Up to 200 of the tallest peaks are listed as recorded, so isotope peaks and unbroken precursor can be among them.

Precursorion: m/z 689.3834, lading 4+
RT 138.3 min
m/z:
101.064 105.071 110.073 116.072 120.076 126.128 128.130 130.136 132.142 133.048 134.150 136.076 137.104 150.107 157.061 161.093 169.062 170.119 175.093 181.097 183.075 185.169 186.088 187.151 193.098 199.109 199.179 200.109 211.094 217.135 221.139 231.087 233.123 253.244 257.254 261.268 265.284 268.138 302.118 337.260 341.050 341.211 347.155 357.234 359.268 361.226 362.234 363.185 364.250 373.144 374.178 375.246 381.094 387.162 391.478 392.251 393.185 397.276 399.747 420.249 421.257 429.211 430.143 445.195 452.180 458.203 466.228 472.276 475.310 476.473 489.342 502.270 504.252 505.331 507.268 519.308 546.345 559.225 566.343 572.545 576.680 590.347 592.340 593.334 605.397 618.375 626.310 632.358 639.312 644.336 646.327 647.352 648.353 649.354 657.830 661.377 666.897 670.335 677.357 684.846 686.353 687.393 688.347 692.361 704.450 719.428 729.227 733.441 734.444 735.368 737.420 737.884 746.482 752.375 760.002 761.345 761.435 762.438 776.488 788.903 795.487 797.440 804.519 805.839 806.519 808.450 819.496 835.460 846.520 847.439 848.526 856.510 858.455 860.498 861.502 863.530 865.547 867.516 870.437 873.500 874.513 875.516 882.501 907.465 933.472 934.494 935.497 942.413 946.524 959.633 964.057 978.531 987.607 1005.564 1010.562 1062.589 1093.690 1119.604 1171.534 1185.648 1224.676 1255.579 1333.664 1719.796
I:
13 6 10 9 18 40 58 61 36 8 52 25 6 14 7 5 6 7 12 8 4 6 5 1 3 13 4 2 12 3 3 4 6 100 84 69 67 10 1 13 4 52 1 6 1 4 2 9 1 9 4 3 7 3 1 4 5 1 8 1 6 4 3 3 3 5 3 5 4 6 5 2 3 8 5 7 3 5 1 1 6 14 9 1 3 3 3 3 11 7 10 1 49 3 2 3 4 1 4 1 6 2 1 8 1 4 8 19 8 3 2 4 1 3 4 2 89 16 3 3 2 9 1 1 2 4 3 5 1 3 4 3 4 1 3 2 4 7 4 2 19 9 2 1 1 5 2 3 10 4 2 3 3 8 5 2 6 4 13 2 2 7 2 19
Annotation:
* 737.420 = y11 2+
* 808.450 = y13 2+
* 489.342 = b2
* 618.375 = b3
* 719.428 = b4
* 882.501 = b5
* 1010.562 = b6
* 136.076 = Imm-Y
* 126.128 = tag reporter
* 128.130 = tag reporter
* 130.136 = tag reporter
* 132.142 = tag reporter
* 134.150 = tag reporter
Call: [+304.2071]-AIETYQEAASLPDAPTELVK[+304.2071]
Assignment confidence: 0.60
Observed mass: 2753.504 Da

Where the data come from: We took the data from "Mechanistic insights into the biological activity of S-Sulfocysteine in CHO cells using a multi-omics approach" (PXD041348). The sample comes from Cricetulus griseus. Conditions of this sample: run type: fraction series; strain: CHO-K1 GS; material: cells; extract: tryptic peptides, high pH reversed-phase fraction; fraction: fraction 2. The peptides result from digestion with trypsin. Measurements were performed with timsTOF Pro as the instrument.